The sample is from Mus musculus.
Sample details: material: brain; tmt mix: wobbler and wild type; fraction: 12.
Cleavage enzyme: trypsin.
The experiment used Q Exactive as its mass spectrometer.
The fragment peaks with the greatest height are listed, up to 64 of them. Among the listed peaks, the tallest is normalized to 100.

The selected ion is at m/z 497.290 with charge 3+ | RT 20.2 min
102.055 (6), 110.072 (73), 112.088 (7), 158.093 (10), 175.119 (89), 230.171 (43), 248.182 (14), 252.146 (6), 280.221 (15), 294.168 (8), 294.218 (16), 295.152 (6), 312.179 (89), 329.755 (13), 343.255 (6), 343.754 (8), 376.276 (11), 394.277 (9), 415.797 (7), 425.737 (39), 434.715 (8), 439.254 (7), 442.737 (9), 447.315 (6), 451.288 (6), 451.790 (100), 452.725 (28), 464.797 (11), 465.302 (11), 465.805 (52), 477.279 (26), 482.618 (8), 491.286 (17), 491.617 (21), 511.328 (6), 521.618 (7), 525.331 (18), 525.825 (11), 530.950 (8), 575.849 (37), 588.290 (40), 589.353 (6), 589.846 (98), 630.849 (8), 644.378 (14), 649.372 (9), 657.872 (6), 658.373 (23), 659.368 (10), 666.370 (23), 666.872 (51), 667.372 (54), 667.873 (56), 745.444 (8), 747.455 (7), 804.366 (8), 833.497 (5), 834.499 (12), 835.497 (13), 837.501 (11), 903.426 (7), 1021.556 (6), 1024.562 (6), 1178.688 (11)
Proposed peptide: [+229.1629]-K[+229.1629]VTDFEHR (very strong)
Monoisotopic mass: 1488.8455 Da | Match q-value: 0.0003 | Taxon: Mus musculus
Labelled peaks:
| m/z | ion |
|---|---|
| 102.055 | imm. E |
| 110.072 | imm. H |
| 112.088 | imm. R-NH3 |
| 158.093 | y1-NH3 |
| 175.119 | y1 |
| 230.171 | tag ion |
| 294.168 | y2-H2O |
| 294.218 | b1²⁺ |
| 295.152 | y2-NH3 |
| 312.179 | y2 |
| 343.754 | b2²⁺ |
| 394.277 | b3²⁺ |
| 451.790 | b4²⁺ |
| 491.286 | p-H2O³⁺ |
| 491.617 | p-NH3³⁺ |
| 588.290 | y4 |
| 589.846 | b6²⁺ |
| 649.372 | b7-H2O²⁺ |
| 658.373 | b7²⁺ |
| 804.366 | y6 |
| 1178.688 | b6 |